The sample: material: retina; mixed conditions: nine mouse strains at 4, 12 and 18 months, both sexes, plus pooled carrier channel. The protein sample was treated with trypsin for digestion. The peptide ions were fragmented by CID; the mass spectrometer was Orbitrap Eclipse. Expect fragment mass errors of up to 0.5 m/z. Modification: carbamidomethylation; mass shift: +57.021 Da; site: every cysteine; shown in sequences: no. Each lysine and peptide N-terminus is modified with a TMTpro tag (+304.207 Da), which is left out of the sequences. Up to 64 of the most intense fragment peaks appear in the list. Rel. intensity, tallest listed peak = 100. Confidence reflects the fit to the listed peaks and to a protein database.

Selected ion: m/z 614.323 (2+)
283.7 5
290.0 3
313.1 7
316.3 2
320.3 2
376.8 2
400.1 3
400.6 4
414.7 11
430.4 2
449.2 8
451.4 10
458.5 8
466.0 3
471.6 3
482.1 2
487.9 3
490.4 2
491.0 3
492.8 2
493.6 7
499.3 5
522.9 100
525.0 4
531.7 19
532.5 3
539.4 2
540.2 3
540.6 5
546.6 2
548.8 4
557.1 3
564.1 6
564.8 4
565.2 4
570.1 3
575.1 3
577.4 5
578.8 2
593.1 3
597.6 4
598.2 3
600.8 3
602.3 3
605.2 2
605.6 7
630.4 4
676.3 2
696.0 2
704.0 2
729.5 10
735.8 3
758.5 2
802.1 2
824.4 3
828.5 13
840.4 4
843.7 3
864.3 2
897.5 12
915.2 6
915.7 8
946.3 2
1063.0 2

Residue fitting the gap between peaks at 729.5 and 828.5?
Subtraction gives 99.0, which matches the residue mass of valine (V) (99.1).

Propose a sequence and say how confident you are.
GYGFVSFF
P(correct): 98%

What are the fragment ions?
499.3 is y4 | 729.5 is b4 | 828.5 is b5 | 897.5 is b6-18 | 915.7 is b6

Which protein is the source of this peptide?
Cytotoxic granule associated RNA binding protein TIA1 (Tia1, P52912), residues 148 to 155.

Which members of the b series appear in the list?
b4, b5 and b6.

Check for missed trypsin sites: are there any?
Zero.

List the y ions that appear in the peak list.
y4.